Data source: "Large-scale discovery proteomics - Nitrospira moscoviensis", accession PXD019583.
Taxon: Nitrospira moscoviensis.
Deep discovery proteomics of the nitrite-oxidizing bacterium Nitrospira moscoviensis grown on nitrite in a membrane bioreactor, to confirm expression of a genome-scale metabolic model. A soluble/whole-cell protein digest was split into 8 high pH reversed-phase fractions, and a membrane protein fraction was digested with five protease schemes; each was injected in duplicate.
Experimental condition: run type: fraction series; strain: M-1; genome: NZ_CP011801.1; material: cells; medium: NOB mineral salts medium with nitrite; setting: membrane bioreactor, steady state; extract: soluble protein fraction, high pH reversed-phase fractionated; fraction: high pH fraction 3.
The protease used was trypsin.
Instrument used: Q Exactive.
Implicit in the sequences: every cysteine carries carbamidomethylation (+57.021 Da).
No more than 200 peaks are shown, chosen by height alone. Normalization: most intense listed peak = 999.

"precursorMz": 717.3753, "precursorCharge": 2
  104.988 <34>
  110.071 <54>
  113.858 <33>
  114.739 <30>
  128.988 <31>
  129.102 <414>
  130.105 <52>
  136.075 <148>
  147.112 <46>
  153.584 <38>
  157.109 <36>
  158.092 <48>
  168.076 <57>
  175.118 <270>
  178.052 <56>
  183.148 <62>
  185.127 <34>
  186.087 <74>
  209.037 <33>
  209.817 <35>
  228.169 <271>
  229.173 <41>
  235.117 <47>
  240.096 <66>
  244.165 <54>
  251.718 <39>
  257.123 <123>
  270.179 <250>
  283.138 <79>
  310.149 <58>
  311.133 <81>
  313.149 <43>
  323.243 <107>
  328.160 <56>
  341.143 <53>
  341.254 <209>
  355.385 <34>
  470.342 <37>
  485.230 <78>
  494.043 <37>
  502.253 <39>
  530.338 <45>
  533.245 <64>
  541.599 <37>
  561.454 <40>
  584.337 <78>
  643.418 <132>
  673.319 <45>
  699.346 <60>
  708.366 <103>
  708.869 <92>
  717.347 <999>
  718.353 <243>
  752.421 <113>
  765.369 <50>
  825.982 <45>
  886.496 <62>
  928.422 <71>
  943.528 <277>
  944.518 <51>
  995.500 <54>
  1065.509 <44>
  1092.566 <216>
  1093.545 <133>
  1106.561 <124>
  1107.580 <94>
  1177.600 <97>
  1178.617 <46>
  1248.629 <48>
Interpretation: QGAAYGGADIGLGKR, firm
Precursor mass error: -4.3 ppm
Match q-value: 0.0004
Measured neutral mass: 1432.736 Da
Assignments:
mz,ion
175.118,y(1)
530.338,y(5)
643.418,y(6)
943.528,y(10)
186.087,b(2)
257.123,b(3)
328.160,b(4)
157.109,y(1)-18
168.076,b(2)-18
240.096,b(3)-17
310.149,b(4)-18
311.133,b(4)-17
158.092,a(2)
708.366,precursor-18^2
136.075,Imm-Y
708.869,precursor-18^2 13C
Probable co-eluting peptide: VKIPDGAPAPAATPK [z=2] - y(1) 147.112, b(2) 228.169, y(2) 244.165, b(3) 341.254, y(6) 584.337, y(8) 752.421, y(12) 1092.566